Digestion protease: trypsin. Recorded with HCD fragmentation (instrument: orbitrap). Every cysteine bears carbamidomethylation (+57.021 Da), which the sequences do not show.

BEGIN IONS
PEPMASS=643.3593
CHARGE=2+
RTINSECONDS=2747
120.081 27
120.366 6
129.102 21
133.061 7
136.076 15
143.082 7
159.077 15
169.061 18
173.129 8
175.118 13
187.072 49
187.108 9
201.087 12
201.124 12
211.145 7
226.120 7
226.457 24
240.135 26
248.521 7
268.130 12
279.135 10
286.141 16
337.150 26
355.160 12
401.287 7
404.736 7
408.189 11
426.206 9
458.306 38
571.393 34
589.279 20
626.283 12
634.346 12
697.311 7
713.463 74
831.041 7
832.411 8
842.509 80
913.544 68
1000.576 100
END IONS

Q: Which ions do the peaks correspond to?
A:
143.08,int. AA
159.08,a2
169.06,b2-H2O
175.12,y1
187.07,b2
187.11,int. VS
201.09,int. AE
268.13,b3-H2O
286.14,b3
355.16,b4-H2O
401.29,y3
458.31,y4
571.39,y5
626.28,b7-H2O
634.35,precursor-H2O²⁺
697.31,b8-H2O
713.46,y7
842.51,y8
913.54,y9
1000.58,y10

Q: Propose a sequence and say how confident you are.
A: EGVSAEAALGLLR
Estimated probability: 0.99

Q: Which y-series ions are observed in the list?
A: y1, y3, y4, y5, y7, y8, y9 and y10.

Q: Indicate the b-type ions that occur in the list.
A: b2 and b3.

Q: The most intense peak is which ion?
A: m/z 1000.576 = y10; the last 10 residues (SAEAALGLLR), charge 1+.